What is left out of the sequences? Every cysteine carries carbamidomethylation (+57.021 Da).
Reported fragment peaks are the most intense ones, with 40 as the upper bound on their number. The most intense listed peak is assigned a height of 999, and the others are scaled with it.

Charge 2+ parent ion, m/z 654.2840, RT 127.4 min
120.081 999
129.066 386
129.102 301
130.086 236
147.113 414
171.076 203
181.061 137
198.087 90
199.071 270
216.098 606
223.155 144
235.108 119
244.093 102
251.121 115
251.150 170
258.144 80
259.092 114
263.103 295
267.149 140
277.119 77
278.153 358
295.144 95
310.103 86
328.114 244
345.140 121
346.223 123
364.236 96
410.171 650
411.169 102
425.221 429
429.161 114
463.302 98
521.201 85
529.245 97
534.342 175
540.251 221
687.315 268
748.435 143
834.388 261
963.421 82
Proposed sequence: TNEEFFDFMK
Match confidence: 99%
Alternative assignments: none
Modifications: none; Elemental formula: C60H82N12O19S; Monoisotopic mass: 1306.5540 Da; Intensity explained: 73%; Source protein: Transcription termination factor Rho (rho, B4F1V5); Location: 408-417; Precursor neutral mass: 1306.553 Da
Peak labels:
m/z 147.11: y1
m/z 278.15: y2
m/z 425.22: y3
m/z 540.25: y4
m/z 687.32: y5
m/z 834.39: y6
m/z 963.42: y7
m/z 216.10: b2
m/z 345.14: b3
m/z 129.10: y1-H2O
m/z 130.09: y1-NH3
m/z 198.09: b2-H2O
m/z 199.07: b2-NH3
m/z 328.11: b3-NH3
m/z 235.11: FD-CO internal
m/z 244.09: NE internal
m/z 259.09: EE internal
m/z 263.10: FD internal
m/z 267.15: FF-CO internal
m/z 277.12: EF internal
m/z 295.14: FF internal
m/z 410.17: FFD internal
m/z 120.08: immonium F
Likely also present: HILVAVDLSPESNVLVQK (3+, m/z 654.37): b2 251.15, b3 364.24, b4 463.30, b5 534.34, b7 748.44

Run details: The study covers Candida albicans and Proteus mirabilis HI4320. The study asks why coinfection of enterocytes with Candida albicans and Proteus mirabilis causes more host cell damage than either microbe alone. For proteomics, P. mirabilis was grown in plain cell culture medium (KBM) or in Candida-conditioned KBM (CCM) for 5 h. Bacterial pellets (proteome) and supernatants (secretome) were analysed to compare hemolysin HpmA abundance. Conditions of this sample: strain: HI4320; medium: KBM cell culture medium; treatment: none (unconditioned medium); time: 5 h. Digestion: trypsin. Instrument | Q Exactive HF.